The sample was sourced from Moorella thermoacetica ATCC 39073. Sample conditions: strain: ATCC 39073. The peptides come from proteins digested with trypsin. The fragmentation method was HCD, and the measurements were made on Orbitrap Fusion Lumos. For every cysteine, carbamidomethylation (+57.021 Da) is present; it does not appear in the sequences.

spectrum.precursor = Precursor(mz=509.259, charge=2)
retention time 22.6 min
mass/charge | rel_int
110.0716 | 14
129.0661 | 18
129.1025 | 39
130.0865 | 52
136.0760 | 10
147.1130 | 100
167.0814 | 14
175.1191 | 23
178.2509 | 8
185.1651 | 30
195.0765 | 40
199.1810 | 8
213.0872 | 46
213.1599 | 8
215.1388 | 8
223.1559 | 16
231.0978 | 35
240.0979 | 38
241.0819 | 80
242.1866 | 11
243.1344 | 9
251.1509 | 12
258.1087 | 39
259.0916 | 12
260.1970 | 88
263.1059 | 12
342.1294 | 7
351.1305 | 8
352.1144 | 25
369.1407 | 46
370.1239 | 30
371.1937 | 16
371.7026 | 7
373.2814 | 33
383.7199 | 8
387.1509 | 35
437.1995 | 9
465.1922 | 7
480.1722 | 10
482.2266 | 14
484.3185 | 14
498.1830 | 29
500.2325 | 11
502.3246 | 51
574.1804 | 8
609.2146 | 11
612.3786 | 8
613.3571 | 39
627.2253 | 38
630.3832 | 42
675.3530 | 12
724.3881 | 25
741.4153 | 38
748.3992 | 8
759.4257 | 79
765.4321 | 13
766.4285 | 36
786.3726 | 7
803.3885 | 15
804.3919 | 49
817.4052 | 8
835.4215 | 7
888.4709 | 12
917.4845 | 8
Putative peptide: EEEQEIIK
Confidence: 0.99
Chemical formula: C43H72N10O18
Monoisotopic mass: 1016.5026 Da
Matched intensity: 65%
Cleavages seen: 7 of 7
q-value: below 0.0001
Measured neutral mass: 1016.503 Da
Residues whose order the peaks leave open: none
Interpreted peaks: y1 147.1130, y2 260.1970, b2-H2O 241.0819, y6 759.4257, y1-NH3 130.0865, y4 502.3246, int. EEQ-H2O 369.1407, y5 630.3832, int. EQ 258.1087, y5-NH3 613.3571, y1-H2O 129.1025, b5-H2O 627.2253, int. EQ-H2O 240.0979, y6-H2O 741.4153, int. EEQ 387.1509, a2 231.0978, y3 373.2814, b3-H2O 370.1239, b4-H2O 498.1830, int. QEI 371.1937, y4-H2O 484.3185, b2 259.0916, y7 888.4709, int. EQEI 500.2325, y2-H2O 242.1866, int. EI 243.1344, y5-H2O 612.3786, int. EI-CO 215.1388, y6-NH3^2 371.7026